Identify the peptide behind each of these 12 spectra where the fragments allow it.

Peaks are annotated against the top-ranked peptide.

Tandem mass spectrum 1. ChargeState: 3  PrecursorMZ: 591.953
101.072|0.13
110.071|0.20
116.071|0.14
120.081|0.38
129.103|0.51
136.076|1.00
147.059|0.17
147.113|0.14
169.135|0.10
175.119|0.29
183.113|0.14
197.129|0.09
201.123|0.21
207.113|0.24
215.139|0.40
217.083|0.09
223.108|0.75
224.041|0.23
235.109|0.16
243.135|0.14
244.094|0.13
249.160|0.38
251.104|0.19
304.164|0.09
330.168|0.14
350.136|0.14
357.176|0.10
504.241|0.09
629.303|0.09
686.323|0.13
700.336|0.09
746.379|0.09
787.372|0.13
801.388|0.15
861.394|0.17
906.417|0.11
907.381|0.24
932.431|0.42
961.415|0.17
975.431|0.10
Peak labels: none made
Candidate: no reliable match

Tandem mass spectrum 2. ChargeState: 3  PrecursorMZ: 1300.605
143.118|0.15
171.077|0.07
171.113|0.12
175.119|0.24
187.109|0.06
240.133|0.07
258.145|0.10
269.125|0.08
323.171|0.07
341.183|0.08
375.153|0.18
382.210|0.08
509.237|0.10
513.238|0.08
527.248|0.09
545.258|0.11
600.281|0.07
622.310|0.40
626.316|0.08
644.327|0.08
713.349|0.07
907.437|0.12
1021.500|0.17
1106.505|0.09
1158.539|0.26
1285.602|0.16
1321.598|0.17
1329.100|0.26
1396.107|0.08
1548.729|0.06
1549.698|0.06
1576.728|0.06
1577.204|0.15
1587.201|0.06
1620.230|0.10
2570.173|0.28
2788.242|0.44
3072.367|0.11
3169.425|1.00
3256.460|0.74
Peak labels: none made
Candidate: unknown

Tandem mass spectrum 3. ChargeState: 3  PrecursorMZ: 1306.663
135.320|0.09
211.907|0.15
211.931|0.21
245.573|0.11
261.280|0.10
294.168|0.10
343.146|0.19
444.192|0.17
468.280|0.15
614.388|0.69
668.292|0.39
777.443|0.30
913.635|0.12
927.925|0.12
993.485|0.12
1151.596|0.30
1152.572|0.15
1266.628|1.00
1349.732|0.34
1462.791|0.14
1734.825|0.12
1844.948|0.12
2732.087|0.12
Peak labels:
* 614.388 = y6
* 777.443 = y7 +Y
* 1349.732 = y13
* 294.168 = b2 +RH
* 668.292 = b5 +MQN[Deamidated]
* 1151.596 = b10
* 1266.628 = b11 +D
* 993.485 = b17^2
* 927.925 = b16-H2O^2
* 343.146 = internal PMN
* 444.192 = internal PMNT
* 468.280 = internal PGTVI
Candidate: RHMQN[Deamidated]GVTLIDPMNTYISPDAVIGSDTVIYPGTVIK with an M+1 precursor
Match probability: 90%
Modifications: deamidation on N5; Elemental formula: C173H278N44O55S2; Backbone bonds with an ion: 8 of 35; Stretches of unproven order: R1-H2, M3-N5, G6-I10, P12-I17, S18-I23, G24-I29, P31-K36

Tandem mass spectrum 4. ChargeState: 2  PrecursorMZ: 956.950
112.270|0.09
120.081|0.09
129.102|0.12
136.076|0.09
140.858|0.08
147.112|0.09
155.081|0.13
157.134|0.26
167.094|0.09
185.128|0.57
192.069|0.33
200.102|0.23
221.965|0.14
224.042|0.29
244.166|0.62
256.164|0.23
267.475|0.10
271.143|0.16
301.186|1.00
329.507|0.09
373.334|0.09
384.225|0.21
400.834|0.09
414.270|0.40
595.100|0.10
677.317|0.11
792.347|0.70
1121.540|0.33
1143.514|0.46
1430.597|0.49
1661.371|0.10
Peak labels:
* 147.112 = y1 +K
* 244.166 = y2 +P
* 301.186 = y3 +G
* 414.270 = y4 +I
* 1121.540 = y9
* 1430.597 = y12 +GD[+21.9819]D
* 185.128 = b2 +IA
* 256.164 = b3 +A
* 384.225 = b4 +Q
* 677.317 = b7 +VGD[+21.9819]
* 792.347 = b8 +D
* 129.102 = y1-H2O
* 157.134 = a2
* 155.081 = internal GP
* 200.102 = internal AQ
* 136.076 = immonium Y
Candidate: IAAQVGDDPC[Propionamide]C[Propionamide]VYIGPK and a sodium ion in place of a proton (+21.982 Da), position not fixed by the fragments
Match probability: 40%

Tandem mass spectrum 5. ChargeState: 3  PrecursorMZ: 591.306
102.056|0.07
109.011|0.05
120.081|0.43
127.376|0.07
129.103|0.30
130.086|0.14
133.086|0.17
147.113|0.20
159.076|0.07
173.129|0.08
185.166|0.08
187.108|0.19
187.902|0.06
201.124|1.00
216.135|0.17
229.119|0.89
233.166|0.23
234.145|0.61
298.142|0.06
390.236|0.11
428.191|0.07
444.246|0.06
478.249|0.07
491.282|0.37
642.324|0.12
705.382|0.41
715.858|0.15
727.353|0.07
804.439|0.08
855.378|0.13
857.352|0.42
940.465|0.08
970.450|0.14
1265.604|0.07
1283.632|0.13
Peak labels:
* 147.113 = y1 +K
* 234.145 = y2 +S
* 390.236 = y4 +GV
* 491.282 = y5 +T
* 705.382 = y7 +DV
* 804.439 = y8 +V
* 1283.632 = y13
* 642.324 = y13^2
* 715.858 = y14^2 +F
* 229.119 = b2 +VE
* 855.378 = b8
* 129.103 = y1-H2O
* 130.086 = y1-NH3
* 216.135 = y2-H2O
* 187.108 = y4-NH3^2
* 201.124 = a2
* 159.076 = internal SA
* 102.056 = immonium E
* 120.081 = immonium F
Candidate: VEIFSAGEIVDVTGVSK with a sodium ion in place of a proton (+21.982 Da); the site is not settled
Match probability: 90%

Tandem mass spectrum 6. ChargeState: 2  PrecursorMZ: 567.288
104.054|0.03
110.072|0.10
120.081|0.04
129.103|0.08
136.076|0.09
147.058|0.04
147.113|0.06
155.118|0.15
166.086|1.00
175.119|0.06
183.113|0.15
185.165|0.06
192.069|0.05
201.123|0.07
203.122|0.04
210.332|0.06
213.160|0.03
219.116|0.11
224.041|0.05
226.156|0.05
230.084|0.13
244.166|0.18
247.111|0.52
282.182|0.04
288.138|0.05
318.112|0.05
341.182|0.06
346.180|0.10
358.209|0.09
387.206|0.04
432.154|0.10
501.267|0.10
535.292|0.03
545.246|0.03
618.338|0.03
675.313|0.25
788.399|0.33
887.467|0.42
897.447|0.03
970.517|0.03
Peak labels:
* 147.113 = y1 +K
* 244.166 = y2 +P
* 358.209 = y3 +N
* 501.267 = y4 +E[+14.0157]
* 675.313 = y5 +C[+71.0371]
* 788.399 = y6 +I
* 887.467 = y7 +V
* 247.111 = b2 +VM[+15.9949]
* 346.180 = b3 +V
* 129.103 = y1-H2O
* 226.156 = y2-H2O
* 341.182 = y3-NH3
* 183.113 = b2-CH4SO
* 282.182 = b3-CH4SO
* 219.116 = a2
* 535.292 = precursor-CH4SO^2
* 185.165 = internal VI-CO
* 213.160 = internal VI
* 288.138 = internal IC[+71.0371]
* 318.112 = internal C[+71.0371]E[+14.0157]
* 387.206 = internal VIC[+71.0371]
* 432.154 = internal C[+71.0371]E[+14.0157]N
* 104.054 = immonium M
Candidate: VM[+15.9949]VIC[+71.0371]E[+14.0157]NPK
Match probability: 40%

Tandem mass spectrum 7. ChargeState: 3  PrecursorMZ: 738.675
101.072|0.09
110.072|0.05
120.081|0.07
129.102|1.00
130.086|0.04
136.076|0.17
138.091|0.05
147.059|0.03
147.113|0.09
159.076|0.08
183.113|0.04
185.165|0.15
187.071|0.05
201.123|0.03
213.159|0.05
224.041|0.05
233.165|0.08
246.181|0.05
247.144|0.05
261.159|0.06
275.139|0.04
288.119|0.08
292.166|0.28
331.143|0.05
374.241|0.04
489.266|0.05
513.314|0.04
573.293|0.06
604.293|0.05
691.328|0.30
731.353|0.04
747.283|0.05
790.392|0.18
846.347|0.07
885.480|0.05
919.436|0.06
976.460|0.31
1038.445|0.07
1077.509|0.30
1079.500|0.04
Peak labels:
* 147.113 = y1 +K
* 374.241 = y3 +NL
* 489.266 = y4 +D
* 604.293 = y5 +D
* 691.328 = y6 +S
* 790.392 = y7 +V
* 919.436 = y8 +E
* 976.460 = y9 +G
* 1077.509 = y10 +T
* 292.166 = b2 +YK
* 1038.445 = b8
* 129.102 = y1-H2O
* 130.086 = y1-NH3
* 275.139 = b2-NH3
* 159.076 = internal TG
* 183.113 = internal VT-H2O
* 187.071 = internal GE
* 201.123 = internal VT
* 288.119 = internal TGE
* 747.283 = internal PN[+0.9840]MTC[+71.0371]Q
* 101.072 = immonium Q
* 136.076 = immonium Y
Candidate: YKPN[+0.9840]MTC[+71.0371]QVTGEVSDDNLK
Match probability: 55%
Also possible: YKPNMTC[+71.0371]Q[+0.9840]VTGEVSDDNLK (confidence 30%)

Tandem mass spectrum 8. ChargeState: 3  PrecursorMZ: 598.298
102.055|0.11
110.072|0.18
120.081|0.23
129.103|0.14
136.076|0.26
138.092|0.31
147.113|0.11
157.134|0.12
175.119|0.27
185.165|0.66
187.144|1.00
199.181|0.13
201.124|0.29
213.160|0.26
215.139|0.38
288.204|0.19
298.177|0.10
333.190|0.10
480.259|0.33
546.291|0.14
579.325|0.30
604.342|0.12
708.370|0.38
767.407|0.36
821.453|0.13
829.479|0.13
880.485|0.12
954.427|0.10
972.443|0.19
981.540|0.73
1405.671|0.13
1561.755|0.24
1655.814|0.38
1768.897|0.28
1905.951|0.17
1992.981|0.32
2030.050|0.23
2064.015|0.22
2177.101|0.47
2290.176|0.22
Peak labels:
* 175.119 = y1 +R
* 333.190 = y3 +AS
* 480.259 = y4 +F
* 579.325 = y5 +V
* 708.370 = y6 +E
* 821.453 = y7 +L
* 972.443 = b9
* 954.427 = b9-H2O
* 102.055 = a1
* 120.081 = immonium F
Candidate: EGNE[Methyl]RAETALEVFASR
Match probability: 10%
Also possible: E[Methyl]GNERAETALEVFASR (confidence 10%); EGNERAE[Methyl]TALEVFASR (confidence 10%); EGNER[Methyl]AETALEVFASR (confidence 5%)

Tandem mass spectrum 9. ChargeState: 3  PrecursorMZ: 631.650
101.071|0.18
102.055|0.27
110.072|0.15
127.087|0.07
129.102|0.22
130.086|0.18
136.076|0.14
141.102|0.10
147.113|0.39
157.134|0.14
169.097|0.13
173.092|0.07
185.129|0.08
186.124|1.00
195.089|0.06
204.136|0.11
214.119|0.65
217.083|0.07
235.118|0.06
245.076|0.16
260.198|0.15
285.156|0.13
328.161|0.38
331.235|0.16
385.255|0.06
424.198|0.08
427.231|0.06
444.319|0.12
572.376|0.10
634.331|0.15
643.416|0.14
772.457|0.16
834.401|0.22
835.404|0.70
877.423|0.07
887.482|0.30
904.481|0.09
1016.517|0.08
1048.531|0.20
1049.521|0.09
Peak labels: none made
Candidate: no confident match

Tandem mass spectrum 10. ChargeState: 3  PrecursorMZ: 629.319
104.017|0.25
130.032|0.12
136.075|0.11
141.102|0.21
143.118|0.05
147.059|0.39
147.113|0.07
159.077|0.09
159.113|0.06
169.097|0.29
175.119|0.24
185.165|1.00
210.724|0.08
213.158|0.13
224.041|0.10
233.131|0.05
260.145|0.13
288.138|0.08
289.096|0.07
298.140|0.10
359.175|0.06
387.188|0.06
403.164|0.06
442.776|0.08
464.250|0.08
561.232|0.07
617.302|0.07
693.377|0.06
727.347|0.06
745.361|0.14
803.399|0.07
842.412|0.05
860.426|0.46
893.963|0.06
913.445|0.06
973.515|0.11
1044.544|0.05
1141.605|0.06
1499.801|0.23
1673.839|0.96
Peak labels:
* 147.113 = y1 +K
* 464.250 = y4 +GPY
* 617.302 = y5 +H[+15.9949]
* 803.399 = y7 +SV
* 860.426 = y8 +G
* 973.515 = y9 +L
* 1044.544 = y10 +A
* 1141.605 = y11 +P
* 159.077 = b2 +TG
* 387.188 = b4 +ID
* 561.232 = b5 +C[+71.0371]
* 745.361 = b7 +LA
* 842.412 = b8 +P
* 913.445 = b9 +A
* 727.347 = b7-H2O
* 359.175 = internal C[+71.0371]LA
* 403.164 = internal IDC[+71.0371]
* 136.075 = immonium Y
Candidate: TGIDC[+71.0371]LAPALGSVH[+15.9949]GPYK
Match probability: 40%

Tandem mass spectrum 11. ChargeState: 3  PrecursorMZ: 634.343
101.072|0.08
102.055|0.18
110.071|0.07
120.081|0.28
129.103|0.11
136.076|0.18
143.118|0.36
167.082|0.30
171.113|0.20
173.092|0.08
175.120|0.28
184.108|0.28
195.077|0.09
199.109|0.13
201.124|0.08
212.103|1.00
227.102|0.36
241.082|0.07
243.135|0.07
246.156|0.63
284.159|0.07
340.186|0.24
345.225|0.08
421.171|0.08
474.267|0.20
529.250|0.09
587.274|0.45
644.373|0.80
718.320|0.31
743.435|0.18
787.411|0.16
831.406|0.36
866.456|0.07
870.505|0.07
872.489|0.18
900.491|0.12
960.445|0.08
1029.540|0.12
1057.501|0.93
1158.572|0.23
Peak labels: none made
Candidate: unassigned

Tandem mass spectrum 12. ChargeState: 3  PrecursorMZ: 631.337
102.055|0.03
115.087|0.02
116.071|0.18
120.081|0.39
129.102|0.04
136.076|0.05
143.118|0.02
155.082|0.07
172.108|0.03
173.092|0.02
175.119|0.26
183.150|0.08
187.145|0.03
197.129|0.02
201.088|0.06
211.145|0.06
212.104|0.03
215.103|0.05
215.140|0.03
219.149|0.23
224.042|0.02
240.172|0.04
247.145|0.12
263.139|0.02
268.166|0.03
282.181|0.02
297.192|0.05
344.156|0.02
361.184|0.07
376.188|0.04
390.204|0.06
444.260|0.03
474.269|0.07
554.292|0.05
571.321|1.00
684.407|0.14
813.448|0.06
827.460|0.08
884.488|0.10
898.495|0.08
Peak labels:
* 175.119 = y1 +R
* 361.184 = y3 +AD
* 474.269 = y4 +L
* 571.321 = y5 +P
* 684.407 = y6 +L
* 813.448 = y7 +E
* 884.488 = y8 +A
* 247.145 = b2 +FV
* 390.204 = b3 +E[Methyl]
* 344.156 = y3-NH3
* 554.292 = y5-NH3
* 219.149 = a2
* 155.082 = internal GP
* 173.092 = internal AE-CO
* 183.150 = internal LP-CO
* 201.088 = internal AE
* 211.145 = internal LP
* 212.104 = internal GPG
* 268.166 = internal PGI
* 282.181 = internal PLA
* 102.055 = immonium E
* 120.081 = immonium F
Candidate: FVE[Methyl]FFGPGIAELPLADR
Match probability: 70%
Also possible: FVEFFGPGIAE[Methyl]LPLADR (confidence 10%)

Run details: Species of origin: Bacillus subtilis subsp. subtilis str. 168. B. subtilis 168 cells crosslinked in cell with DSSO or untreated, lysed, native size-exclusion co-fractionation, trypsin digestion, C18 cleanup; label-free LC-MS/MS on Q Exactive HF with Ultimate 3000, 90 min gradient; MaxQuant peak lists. Protein digestion was performed with trypsin.